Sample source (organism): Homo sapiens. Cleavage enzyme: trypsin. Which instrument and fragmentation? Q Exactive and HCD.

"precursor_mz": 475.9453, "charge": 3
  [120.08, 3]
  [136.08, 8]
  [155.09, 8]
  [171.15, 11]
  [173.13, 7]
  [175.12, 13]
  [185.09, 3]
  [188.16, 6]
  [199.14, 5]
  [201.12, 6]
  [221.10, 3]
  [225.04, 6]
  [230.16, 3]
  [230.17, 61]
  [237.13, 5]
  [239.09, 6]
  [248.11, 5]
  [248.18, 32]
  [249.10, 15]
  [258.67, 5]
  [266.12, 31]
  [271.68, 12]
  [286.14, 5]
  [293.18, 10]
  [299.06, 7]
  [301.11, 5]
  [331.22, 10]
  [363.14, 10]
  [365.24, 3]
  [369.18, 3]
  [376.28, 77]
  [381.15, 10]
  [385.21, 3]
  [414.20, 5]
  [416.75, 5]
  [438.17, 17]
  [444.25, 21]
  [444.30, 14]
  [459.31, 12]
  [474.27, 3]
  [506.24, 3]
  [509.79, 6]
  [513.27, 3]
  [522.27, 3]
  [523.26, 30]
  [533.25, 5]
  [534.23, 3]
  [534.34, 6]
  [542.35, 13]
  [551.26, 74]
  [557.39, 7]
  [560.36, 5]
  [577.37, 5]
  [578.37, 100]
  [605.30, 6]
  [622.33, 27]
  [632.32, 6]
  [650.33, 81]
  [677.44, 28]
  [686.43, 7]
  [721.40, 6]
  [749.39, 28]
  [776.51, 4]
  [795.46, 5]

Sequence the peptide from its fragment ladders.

The precursor at m/z 475.9453 with charge 3+ has a neutral mass of 1424.814 Da.

Take water plus a proton (19.018) as the start and read the y series from the C-terminus:
y1 376.28: +357.26 = K(+229.16)
y3 578.37: +202.09 = a gap that could be A + M, or T + T
y4 677.44: +99.07 = V
y5 776.51: +99.07 = V
From: last y ion; to: whole peptide (MH+); difference: 649.31 = an unassigned stretch

b ladder from the N-terminus, baseline proton = 1.007:
b2 266.12: +265.11 = a gap that could be H + Q
b3 381.15: +115.03 = D
b4 438.17: +57.02 = G
b5 551.26: +113.09 = L/I
b6 650.33: +99.07 = V
b7 749.39: +99.06 = V

Reading, N- to C-terminus: [gap 265.11]DGLVVV[gap 202.09]K(+229.16) (unresolved stretches are given as masses). Mass does not tell L from I, so L stands for either.

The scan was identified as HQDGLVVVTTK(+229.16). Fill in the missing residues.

265.11: HQ, 265.117 by calculation
202.09: TT, 202.095 by calculation
Its calculated mass is 1424.819 Da, and the precursor gives 1424.814.

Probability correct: 0.99
Annotation:
| m/z | ion |
|---|---|
| 171.15 | internal VV-CO |
| 173.13 | internal VT-CO |
| 199.14 | internal VV |
| 201.12 | internal VT |
| 230.16 | y2-H2O^2+ |
| 230.17 | tag ion |
| 248.11 | b2-H2O |
| 249.10 | b2-NH3 |
| 266.12 | b2 |
| 286.14 | internal DGL |
| 301.11 | internal QDG |
| 363.14 | b3-H2O |
| 376.28 | y1 |
| 381.15 | b3 |
| 385.21 | internal DGLV |
| 414.20 | internal QDGL |
| 438.17 | b4 |
| 459.31 | y2-H2O |
| 523.26 | a5 |
| 533.25 | b5-H2O |
| 534.23 | b5-NH3 |
| 551.26 | b5 |
| 560.36 | y3-H2O |
| 578.37 | y3 |
| 622.33 | a6 |
| 632.32 | b6-H2O |
| 650.33 | b6 |
| 677.44 | y4 |
| 721.40 | a7 |
| 749.39 | b7 |
| 776.51 | y5 |